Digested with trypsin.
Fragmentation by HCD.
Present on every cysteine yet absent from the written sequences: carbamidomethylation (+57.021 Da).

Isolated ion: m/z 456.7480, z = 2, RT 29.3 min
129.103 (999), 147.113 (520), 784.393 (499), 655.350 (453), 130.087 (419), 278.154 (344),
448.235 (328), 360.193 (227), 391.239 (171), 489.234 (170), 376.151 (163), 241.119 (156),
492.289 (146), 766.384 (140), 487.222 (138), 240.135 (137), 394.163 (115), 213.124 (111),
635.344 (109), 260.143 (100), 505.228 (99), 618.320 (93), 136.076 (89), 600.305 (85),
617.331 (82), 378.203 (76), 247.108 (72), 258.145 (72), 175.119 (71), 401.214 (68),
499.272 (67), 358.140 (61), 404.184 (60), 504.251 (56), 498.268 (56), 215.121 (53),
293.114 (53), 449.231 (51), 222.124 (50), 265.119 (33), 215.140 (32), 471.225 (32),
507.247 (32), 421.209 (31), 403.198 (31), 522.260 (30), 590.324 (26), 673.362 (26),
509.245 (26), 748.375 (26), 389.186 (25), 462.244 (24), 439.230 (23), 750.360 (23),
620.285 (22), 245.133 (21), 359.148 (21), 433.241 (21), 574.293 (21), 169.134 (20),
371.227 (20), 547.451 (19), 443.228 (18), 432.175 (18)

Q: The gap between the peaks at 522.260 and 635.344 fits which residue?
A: The gap equals 113.084 and corresponds to leucine or isoleucine (L/I), which has a residue mass of 113.084.

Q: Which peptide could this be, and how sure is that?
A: KEYTLMK
Probability: 0.99
Close rivals: n/a

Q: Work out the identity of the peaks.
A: 147.113 (y1), 278.154 (y2), 391.239 (y3), 492.289 (y4), 655.350 (y5), 784.393 (y6), 258.145 (b2), 421.209 (b3), 522.260 (b4), 635.344 (b5), 766.384 (b6), 129.103 (y1-H2O), 130.087 (y1-NH3), 260.143 (y2-H2O), 240.135 (b2-H2O), 241.119 (b2-NH3), 403.198 (b3-H2O), 404.184 (b3-NH3), 504.251 (b4-H2O), 505.228 (b4-NH3), 617.331 (b5-H2O), 618.320 (b5-NH3), 748.375 (b6-H2O), 448.235 (prec-NH3²⁺), 215.140 (TL internal), 245.133 (LM internal), 247.108 (YT-H2O internal), 265.119 (YT internal), 293.114 (EY internal), 360.193 (YTL-H2O internal), 376.151 (EYT-H2O internal), 378.203 (YTL internal), 394.163 (EYT internal), 507.247 (EYTL internal), 509.245 (YTLM internal), 136.076 (immonium Y)

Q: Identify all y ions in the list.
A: y1, y2, y3, y4, y5 and y6.